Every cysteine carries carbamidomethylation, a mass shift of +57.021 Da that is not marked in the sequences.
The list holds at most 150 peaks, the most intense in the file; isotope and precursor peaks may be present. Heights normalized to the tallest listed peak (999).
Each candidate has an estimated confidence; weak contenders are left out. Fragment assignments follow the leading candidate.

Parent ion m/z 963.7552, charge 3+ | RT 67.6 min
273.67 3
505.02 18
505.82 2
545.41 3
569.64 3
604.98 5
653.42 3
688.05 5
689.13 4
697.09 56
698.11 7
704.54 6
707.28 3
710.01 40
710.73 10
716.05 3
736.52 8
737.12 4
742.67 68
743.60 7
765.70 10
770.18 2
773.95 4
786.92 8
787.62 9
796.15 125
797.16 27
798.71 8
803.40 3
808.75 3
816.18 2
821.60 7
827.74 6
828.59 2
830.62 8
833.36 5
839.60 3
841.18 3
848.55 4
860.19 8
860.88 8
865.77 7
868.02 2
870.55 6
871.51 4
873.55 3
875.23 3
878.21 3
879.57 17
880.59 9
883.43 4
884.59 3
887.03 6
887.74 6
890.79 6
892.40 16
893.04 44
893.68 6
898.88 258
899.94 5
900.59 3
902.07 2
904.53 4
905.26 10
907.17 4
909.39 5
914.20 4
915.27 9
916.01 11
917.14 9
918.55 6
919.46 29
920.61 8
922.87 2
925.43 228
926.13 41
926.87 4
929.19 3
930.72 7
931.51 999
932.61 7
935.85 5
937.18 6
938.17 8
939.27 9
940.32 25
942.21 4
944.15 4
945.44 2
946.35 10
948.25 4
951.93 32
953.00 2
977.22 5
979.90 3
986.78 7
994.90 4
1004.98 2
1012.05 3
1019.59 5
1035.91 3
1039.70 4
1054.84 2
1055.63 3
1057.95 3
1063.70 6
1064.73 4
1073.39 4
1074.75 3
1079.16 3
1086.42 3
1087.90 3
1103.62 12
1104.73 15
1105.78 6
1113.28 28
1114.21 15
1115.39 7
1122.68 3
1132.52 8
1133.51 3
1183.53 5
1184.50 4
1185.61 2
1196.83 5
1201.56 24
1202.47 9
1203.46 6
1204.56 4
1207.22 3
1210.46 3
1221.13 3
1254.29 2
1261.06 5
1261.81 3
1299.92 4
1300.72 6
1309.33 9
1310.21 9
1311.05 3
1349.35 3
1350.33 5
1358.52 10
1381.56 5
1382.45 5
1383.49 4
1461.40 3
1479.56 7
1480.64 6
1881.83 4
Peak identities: 931.51 precursor-H3PO4^3 | 796.15 y14^2 | 742.67 y19^3 | 697.09 y12^2 | 1113.28 y19^2 | 1201.56 b11-H3PO4 | 1202.47 b11-H3PO4 13C
Proposed peptide: [-17.0265]-QSLGES[+79.9663]PRTLS[+79.9663]PTPSAEGYQDVRDR (confidence 0.50) or [-17.0265]-QS[+79.9663]LGESPRTLS[+79.9663]PTPSAEGYQDVRDR (confidence 0.15)
Localization is not certain.

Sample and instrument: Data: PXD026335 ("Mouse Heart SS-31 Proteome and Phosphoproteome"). Sample: Mus musculus. The proteins had been digested by trypsin. Fragmentation = CID. Fragment masses are of low resolution, good to about 0.5 m/z.